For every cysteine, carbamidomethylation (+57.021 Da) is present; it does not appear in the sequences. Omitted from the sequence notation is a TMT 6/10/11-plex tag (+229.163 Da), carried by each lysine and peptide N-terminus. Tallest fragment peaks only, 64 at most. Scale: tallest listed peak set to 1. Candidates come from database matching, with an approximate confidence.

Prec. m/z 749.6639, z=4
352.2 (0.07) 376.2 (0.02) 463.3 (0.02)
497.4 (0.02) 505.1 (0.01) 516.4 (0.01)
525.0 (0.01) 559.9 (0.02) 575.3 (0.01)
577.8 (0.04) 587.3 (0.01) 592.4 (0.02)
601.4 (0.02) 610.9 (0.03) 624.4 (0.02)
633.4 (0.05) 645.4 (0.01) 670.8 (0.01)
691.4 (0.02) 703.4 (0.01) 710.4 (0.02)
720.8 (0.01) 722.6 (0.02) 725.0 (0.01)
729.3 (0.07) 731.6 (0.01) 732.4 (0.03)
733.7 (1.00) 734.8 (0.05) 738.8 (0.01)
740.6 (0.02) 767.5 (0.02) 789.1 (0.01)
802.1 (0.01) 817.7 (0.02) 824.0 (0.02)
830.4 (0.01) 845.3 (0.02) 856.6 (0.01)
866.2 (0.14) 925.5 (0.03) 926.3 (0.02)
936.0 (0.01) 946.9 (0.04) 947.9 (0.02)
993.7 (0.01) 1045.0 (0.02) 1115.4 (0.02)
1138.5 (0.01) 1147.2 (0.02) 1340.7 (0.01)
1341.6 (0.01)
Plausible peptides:
#1 TRTDQISSM(ox)PGINEATKVESK	0.99
Mods: oxidation on M9
Calculated monoisotopic mass: 2994.6264 Da
Precursor mass error: +0.0 ppm
Explained intensity: 19%
Source protein: Tricalbin-2 (TCB2, P48231)
Position in protein: 8-28
Precursor neutral mass: 2994.626 Da
Ions assigned:
592.4  y3
610.9  y7^2
732.4  y9^2
866.2  y12^2
577.8  y12^3
1147.2  y17^2
352.2  b4^2
559.9  b8^2
633.4  b9^2

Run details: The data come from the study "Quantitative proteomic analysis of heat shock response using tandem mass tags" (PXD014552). Biological source: Saccharomyces cerevisiae. Experimental condition: run type: fraction series; method: TMT 2-plex, multinotch SPS-MS3, Orbitrap Fusion; fraction: super-fraction 1. Fragment masses are of low resolution, good to about 0.5 m/z.